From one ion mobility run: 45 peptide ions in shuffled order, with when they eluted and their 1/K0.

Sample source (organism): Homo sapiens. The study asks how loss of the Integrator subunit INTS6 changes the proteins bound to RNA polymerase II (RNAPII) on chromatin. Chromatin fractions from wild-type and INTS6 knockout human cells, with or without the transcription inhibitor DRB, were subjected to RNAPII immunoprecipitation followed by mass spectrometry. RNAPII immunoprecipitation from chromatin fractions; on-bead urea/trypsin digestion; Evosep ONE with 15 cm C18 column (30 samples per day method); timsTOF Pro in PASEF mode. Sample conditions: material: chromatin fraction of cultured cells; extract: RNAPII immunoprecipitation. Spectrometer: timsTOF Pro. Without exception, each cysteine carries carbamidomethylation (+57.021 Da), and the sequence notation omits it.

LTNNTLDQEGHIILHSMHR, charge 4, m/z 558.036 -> 1/K0 0.814, RT 23.4 min
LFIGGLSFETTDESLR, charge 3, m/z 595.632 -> 1/K0 0.838, RT 38.4 min
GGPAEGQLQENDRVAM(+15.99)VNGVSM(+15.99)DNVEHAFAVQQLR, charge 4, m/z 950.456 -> 1/K0 1.097, RT 26.9 min
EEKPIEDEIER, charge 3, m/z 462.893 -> 1/K0 0.773, RT 14.5 min
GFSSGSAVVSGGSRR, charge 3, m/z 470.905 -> 1/K0 0.801, RT 10.9 min
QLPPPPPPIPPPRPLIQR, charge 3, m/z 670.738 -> 1/K0 0.940, RT 28.1 min
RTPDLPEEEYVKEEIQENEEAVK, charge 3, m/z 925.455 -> 1/K0 0.991, RT 28.9 min
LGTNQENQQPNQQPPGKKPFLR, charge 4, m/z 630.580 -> 1/K0 0.854, RT 12.6 min
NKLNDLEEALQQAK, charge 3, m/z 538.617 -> 1/K0 0.848, RT 28.0 min
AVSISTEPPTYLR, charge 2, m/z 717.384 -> 1/K0 0.973, RT 24.6 min
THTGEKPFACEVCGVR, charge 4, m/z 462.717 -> 1/K0 0.776, RT 13.9 min
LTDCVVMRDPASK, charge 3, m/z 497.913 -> 1/K0 0.769, RT 15.7 min
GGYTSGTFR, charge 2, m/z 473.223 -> 1/K0 0.793, RT 12.5 min
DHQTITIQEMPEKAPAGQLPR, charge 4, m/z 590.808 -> 1/K0 0.851, RT 21.6 min
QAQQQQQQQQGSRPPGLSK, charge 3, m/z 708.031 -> 1/K0 0.837, RT 8.1 min
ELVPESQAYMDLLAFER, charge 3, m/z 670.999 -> 1/K0 0.905, RT 42.1 min
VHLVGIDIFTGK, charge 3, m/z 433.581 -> 1/K0 0.705, RT 32.2 min
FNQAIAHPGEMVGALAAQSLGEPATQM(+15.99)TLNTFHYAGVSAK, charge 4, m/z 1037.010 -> 1/K0 1.138, RT 36.1 min
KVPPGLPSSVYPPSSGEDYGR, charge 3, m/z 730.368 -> 1/K0 0.890, RT 23.2 min
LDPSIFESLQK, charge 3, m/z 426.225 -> 1/K0 0.734, RT 32.8 min
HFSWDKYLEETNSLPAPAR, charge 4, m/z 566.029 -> 1/K0 0.876, RT 29.8 min
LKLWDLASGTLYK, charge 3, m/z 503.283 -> 1/K0 0.776, RT 34.5 min
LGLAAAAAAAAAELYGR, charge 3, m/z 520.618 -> 1/K0 0.889, RT 41.9 min
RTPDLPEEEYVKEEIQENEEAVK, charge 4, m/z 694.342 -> 1/K0 0.906, RT 28.9 min
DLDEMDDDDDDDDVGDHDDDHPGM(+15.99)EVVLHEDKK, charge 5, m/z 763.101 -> 1/K0 0.920, RT 17.5 min
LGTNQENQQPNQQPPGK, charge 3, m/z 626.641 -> 1/K0 0.852, RT 8.9 min
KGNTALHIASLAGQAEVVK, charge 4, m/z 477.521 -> 1/K0 0.806, RT 21.4 min
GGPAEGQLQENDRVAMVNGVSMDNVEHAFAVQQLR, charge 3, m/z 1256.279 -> 1/K0 1.160, RT 32.8 min
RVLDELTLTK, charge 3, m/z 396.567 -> 1/K0 0.717, RT 21.4 min
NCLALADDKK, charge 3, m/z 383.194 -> 1/K0 0.708, RT 11.0 min
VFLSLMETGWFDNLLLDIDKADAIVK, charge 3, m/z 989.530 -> 1/K0 1.054, RT 42.9 min
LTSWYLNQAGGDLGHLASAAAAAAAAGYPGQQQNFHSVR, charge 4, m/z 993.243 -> 1/K0 1.023, RT 40.8 min
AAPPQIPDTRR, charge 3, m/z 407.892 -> 1/K0 0.727, RT 12.3 min
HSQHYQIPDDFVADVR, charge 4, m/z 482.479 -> 1/K0 0.797, RT 23.8 min
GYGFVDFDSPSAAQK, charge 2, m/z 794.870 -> 1/K0 1.013, RT 28.1 min
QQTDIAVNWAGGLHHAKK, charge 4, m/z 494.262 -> 1/K0 0.765, RT 17.2 min
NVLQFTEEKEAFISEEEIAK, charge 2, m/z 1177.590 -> 1/K0 1.249, RT 31.7 min
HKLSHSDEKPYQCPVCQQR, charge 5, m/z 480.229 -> 1/K0 0.779, RT 7.6 min
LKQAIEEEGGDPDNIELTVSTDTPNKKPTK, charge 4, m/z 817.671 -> 1/K0 0.966, RT 19.3 min
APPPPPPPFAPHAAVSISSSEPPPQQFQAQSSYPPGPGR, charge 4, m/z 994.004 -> 1/K0 0.980, RT 29.4 min
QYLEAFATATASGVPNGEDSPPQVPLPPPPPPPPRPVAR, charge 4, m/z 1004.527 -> 1/K0 1.107, RT 35.0 min
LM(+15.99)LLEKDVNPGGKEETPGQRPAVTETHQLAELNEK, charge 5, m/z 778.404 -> 1/K0 1.015, RT 21.2 min
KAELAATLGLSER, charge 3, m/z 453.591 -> 1/K0 0.787, RT 21.4 min
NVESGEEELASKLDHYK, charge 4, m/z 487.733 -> 1/K0 0.760, RT 22.9 min
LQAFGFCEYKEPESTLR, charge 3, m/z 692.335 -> 1/K0 0.883, RT 26.9 min